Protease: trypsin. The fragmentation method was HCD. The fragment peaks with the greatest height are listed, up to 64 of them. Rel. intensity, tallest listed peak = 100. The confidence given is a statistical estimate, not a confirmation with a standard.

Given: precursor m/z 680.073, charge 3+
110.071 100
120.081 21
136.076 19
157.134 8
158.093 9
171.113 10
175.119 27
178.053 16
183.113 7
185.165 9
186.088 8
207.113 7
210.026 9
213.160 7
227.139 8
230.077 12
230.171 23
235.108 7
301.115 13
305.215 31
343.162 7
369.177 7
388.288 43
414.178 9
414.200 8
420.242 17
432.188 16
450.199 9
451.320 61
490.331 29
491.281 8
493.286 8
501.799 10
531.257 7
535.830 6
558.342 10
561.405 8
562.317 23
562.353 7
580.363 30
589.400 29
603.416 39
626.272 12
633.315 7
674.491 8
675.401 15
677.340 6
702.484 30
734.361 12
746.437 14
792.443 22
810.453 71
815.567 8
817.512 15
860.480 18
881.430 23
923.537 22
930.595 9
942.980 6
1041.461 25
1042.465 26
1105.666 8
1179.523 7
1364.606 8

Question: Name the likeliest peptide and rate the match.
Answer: IGK[TMTpro]VLDNAIETEK[TMTpro] - 99%

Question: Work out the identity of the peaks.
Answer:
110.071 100 none
120.081 21 none
136.076 19 none
157.134 8 none
158.093 9 none
171.113 10 b2
175.119 27 none
178.053 16 none
183.113 7 none
185.165 9 none
186.088 8 none
207.113 7 none
210.026 9 none
213.160 7 none
227.139 8 none
230.077 12 none
230.171 23 none
235.108 7 none
301.115 13 internal DNA
305.215 31 whole tag
343.162 7 internal LDN
369.177 7 none
388.288 43 none
414.178 9 none
414.200 8 internal LDNA
420.242 17 none
432.188 16 none
450.199 9 none
451.320 61 y1
490.331 29 none
491.281 8 none
493.286 8 none
501.799 10 none
531.257 7 none
535.830 6 none
558.342 10 b8(2+)
561.405 8 none
562.317 23 none
562.353 7 y2-H2O
580.363 30 y2
589.400 29 internal GK[TMTpro]V
603.416 39 b3
626.272 12 none
633.315 7 none
674.491 8 a4
675.401 15 none
677.340 6 none
702.484 30 b4
734.361 12 none
746.437 14 none
792.443 22 y4-H2O
810.453 71 y4
815.567 8 b5
817.512 15 none
860.480 18 none
881.430 23 none
923.537 22 y5
930.595 9 b6
942.980 6 none
1041.461 25 none
1042.465 26 none
1105.666 8 none
1179.523 7 none
1364.606 8 none